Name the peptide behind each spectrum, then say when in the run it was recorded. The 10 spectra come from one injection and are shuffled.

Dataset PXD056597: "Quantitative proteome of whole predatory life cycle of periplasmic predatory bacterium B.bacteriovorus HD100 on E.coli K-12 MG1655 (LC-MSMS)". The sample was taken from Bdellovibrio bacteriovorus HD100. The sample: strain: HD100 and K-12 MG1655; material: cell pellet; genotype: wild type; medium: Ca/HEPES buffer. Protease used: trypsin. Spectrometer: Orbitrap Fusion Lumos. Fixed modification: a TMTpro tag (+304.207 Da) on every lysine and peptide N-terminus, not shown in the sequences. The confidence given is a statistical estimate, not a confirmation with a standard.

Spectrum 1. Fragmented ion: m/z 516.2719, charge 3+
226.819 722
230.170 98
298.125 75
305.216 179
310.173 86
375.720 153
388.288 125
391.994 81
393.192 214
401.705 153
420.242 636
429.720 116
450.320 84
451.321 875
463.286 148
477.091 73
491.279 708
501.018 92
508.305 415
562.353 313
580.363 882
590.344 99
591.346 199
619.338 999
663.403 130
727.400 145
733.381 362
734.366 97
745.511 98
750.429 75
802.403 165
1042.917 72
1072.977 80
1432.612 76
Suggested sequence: DAQNSM(ox)EK (confidence 99%)
Marked peaks: y1 at 451.321 | y2 at 580.363 | y3 at 727.400 | b1 at 420.242 | b2 at 491.279 | b3 at 619.338 | b4 at 733.381 | y2-H2O at 562.353 | y3-CH4SO at 663.403 | y4-CH4SO at 750.429 | b5-H2O at 802.403 | a2 at 463.286 | a3 at 591.346 | whole tag at 305.216
RT: 29.8 min

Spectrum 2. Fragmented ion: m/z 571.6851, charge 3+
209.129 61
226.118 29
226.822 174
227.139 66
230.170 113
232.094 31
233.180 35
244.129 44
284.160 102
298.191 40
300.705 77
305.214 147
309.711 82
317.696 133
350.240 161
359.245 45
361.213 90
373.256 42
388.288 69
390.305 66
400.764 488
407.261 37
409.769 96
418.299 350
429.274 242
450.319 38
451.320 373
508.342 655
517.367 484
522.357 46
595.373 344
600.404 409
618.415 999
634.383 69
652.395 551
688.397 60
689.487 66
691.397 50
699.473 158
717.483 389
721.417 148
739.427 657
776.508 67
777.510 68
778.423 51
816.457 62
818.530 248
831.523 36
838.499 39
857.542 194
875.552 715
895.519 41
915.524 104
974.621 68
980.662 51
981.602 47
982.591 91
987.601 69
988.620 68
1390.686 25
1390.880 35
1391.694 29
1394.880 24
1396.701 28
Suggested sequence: LVTVTGVSGSGK (confidence 99%)
Marked peaks: y1 at 451.320 | y2 at 508.342 | y3 at 595.373 | y3++ at 298.191 | y4 at 652.395 | y5 at 739.427 | y6 at 838.499 | y7 at 895.519 | b1 at 418.299 | b2 at 517.367 | b3 at 618.415 | b4 at 717.483 | b5 at 818.530 | b6 at 875.552 | b7 at 974.621 | y4-H2O at 634.383 | y4-H2O++ at 317.696 | y5-H2O at 721.417 | y5-H2O++ at 361.213 | b3-H2O at 600.404 | b4-H2O at 699.473 | b6-H2O at 857.542 | a1 at 390.305 | a4 at 689.487 | int(GVS-H2O) at 226.118 | int(SGS) at 232.094 | int(GVS) at 244.129 | whole tag at 305.214
RT: 64.0 min

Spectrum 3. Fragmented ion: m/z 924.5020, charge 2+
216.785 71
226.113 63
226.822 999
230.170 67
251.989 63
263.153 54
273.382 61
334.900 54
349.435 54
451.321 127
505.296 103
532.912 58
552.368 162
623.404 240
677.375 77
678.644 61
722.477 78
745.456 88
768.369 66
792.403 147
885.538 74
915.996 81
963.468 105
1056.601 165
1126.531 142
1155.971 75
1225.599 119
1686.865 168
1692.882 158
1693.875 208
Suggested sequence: AEATDGNYVATK (confidence 99%)
Marked peaks: y1 at 451.321 | y2 at 552.368 | y3 at 623.404 | y4 at 722.477 | y5 at 885.538 | y7 at 1056.601 | b2 at 505.296 | b4 at 677.375 | b5 at 792.403 | b7 at 963.468 | b8 at 1126.531 | b9 at 1225.599 | parent-NH3++ at 915.996
RT: 47.6 min

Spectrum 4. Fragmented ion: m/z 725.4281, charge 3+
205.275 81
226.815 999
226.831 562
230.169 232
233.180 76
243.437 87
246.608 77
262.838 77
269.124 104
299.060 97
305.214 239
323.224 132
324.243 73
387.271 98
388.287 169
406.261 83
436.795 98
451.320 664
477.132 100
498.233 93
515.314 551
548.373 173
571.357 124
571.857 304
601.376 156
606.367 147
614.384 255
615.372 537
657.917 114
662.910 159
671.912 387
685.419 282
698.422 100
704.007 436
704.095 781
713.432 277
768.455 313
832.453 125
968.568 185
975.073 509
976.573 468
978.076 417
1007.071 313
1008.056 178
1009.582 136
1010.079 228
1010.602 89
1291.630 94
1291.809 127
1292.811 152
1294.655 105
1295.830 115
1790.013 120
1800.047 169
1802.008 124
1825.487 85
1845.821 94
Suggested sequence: KYEISLM(ox)AYK (confidence 99%)
Marked peaks: y1 at 451.320 | y2 at 614.384 | y3 at 685.419 | y4 at 832.453 | b3++ at 515.314 | b4++ at 571.857 | b5++ at 615.372 | b6++ at 671.912 | y4-CH4SO at 768.455 | y6-CH4SO at 968.568 | b5-H2O++ at 606.367 | b6-H2O++ at 662.910 | parent-CH4SO+++ at 704.095 | whole tag at 305.214
RT: 68.1 min

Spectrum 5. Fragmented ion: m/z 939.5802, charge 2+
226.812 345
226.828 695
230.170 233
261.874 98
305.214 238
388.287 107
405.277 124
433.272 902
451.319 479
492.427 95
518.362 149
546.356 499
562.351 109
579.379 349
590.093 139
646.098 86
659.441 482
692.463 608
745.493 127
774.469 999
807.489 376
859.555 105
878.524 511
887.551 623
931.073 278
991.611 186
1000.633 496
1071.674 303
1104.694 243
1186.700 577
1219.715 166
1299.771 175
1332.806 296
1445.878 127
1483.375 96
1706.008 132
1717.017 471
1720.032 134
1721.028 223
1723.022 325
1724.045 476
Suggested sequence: QILDLLADIQK (confidence 99%)
Marked peaks: y1 at 451.319 | y2 at 579.379 | y3 at 692.463 | y4 at 807.489 | y5 at 878.524 | y6 at 991.611 | y7 at 1104.694 | y8 at 1219.715 | y9 at 1332.806 | y10 at 1445.878 | b1 at 433.272 | b2 at 546.356 | b3 at 659.441 | b4 at 774.469 | b5 at 887.551 | b6 at 1000.633 | b7 at 1071.674 | b8 at 1186.700 | y2-NH3 at 562.351 | a1 at 405.277 | a2 at 518.362 | a5 at 859.555 | parent-NH3++ at 931.073 | whole tag at 305.214
RT: 92.3 min

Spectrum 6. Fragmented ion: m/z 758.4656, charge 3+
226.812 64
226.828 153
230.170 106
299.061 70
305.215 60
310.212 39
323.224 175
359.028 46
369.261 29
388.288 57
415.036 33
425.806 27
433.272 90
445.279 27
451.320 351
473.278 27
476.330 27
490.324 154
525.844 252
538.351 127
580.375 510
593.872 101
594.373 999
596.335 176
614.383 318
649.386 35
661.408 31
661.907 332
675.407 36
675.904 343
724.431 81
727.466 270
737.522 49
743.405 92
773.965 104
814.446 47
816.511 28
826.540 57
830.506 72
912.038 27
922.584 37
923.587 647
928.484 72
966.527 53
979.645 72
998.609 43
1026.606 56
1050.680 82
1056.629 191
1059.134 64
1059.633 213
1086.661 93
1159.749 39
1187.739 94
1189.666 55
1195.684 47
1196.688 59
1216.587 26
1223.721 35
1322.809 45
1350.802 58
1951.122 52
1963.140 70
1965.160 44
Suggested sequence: KLEAHYPVLYK (confidence 99%)
Marked peaks: y1 at 451.320 | y2 at 614.383 | y3 at 727.466 | y4 at 826.540 | y5 at 923.587 | y6 at 1086.661 | y7 at 1223.721 | b1 at 737.522 | b1++ at 369.261 | b2++ at 425.806 | b3 at 979.645 | b3++ at 490.324 | b4 at 1050.680 | b4++ at 525.844 | b5 at 1187.739 | b5++ at 594.373 | b6 at 1350.802 | b6++ at 675.904 | b7++ at 724.431 | b8++ at 773.965 | b9++ at 830.506 | b10++ at 912.038 | a5 at 1159.749 | a6 at 1322.809 | int(PVL) at 310.212 | int(YPVL) at 473.278 | whole tag at 305.215
RT: 63.8 min

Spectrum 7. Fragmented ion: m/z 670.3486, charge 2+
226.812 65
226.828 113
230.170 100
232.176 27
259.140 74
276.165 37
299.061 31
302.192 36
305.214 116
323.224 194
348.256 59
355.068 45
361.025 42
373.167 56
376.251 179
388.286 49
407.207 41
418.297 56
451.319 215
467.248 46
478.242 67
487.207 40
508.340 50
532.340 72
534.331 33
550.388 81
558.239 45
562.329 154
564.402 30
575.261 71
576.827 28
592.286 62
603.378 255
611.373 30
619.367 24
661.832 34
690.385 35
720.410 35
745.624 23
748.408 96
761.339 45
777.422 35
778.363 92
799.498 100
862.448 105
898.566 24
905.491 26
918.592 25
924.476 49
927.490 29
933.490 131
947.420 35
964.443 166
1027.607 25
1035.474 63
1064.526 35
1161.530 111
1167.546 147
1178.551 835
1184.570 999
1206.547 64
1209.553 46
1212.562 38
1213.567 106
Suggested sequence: AWWNAMTR (confidence 99%)
Marked peaks: y2 at 276.165 | y3 at 407.207 | y4 at 478.242 | y5 at 592.286 | y6 at 778.363 | y7 at 964.443 | b1 at 376.251 | b2 at 562.329 | b3 at 748.408 | b4 at 862.448 | b5 at 933.490 | b6 at 1064.526 | y2-NH3 at 259.140 | y5-NH3 at 575.261 | y6-NH3 at 761.339 | y7-NH3 at 947.420 | a1 at 348.256 | a2 at 534.331 | a3 at 720.410 | a5 at 905.491 | parent-NH3++ at 661.832 | int(WWN) at 487.207 | whole tag at 305.214
RT: 75.8 min

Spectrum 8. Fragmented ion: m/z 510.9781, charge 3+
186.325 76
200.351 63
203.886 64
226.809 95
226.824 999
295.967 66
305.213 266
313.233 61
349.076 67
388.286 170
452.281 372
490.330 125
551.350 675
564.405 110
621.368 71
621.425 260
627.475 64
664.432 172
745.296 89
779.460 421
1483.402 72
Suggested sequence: FVLDMGKI (confidence 99%)
Marked peaks: y2 at 564.405 | y3 at 621.425 | b1 at 452.281 | b2 at 551.350 | b3 at 664.432 | b4 at 779.460 | int(GK) at 490.330 | int(MGK) at 621.368 | whole tag at 305.213
RT: 87.4 min

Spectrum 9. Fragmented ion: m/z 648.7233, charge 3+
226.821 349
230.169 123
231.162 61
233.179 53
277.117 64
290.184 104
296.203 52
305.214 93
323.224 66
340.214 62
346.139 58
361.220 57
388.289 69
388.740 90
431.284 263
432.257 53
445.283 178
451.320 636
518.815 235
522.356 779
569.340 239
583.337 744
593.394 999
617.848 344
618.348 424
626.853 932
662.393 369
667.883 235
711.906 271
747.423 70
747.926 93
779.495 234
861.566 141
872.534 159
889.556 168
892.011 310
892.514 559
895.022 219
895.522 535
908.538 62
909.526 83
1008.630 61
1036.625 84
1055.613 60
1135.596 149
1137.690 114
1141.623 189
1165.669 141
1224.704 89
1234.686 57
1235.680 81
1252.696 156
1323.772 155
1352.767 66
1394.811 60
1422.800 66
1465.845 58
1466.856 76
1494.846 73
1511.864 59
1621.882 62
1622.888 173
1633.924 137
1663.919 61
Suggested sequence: RFAPIFESVAAK (confidence 99%)
Marked peaks: y1 at 451.320 | y2 at 522.356 | y3 at 593.394 | y5 at 779.495 | y6 at 908.538 | y7 at 1055.613 | b1++ at 231.162 | b3++ at 340.214 | b4++ at 388.740 | b5 at 889.556 | b5++ at 445.283 | b6 at 1036.625 | b6++ at 518.815 | b7 at 1165.669 | b7++ at 583.337 | b8 at 1252.696 | b8++ at 626.853 | b10 at 1422.800 | b10++ at 711.906 | b11++ at 747.423 | y11-H2O at 1465.845 | b3-NH3 at 662.393 | b5-NH3 at 872.534 | b8-H2O at 1234.686 | b8-NH3 at 1235.680 | b8-H2O++ at 617.848 | a5 at 861.566 | a6 at 1008.630 | a8 at 1224.704 | a10 at 1394.811 | int(FE) at 277.117 | whole tag at 305.214 | b8-H2O++ isotope at 618.348 | b11++ isotope at 747.926 | y11-H2O isotope at 1466.856
RT: 76.2 min

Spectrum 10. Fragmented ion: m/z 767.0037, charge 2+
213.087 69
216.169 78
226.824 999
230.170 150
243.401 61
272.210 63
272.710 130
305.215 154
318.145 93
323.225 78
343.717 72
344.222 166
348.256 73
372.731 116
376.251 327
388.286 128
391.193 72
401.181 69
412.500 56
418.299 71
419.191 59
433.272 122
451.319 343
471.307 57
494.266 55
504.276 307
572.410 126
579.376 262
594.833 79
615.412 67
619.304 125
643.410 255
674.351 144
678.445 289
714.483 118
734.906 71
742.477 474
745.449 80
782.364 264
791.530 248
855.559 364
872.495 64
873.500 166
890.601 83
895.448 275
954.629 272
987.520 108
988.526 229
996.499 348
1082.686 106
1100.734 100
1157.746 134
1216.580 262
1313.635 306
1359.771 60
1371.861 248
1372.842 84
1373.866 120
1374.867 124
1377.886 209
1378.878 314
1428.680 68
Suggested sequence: AGPLVIVQK (confidence 99%)
Marked peaks: y1 at 451.319 | y2 at 579.376 | y3 at 678.445 | y4 at 791.530 | y5 at 890.601 | y7 at 1100.734 | y8 at 1157.746 | b1 at 376.251 | b2 at 433.272 | b4 at 643.410 | b5 at 742.477 | b6 at 855.559 | b7 at 954.629 | b8 at 1082.686 | a1 at 348.256 | a4 at 615.412 | a5 at 714.483 | whole tag at 305.215
RT: 71.4 min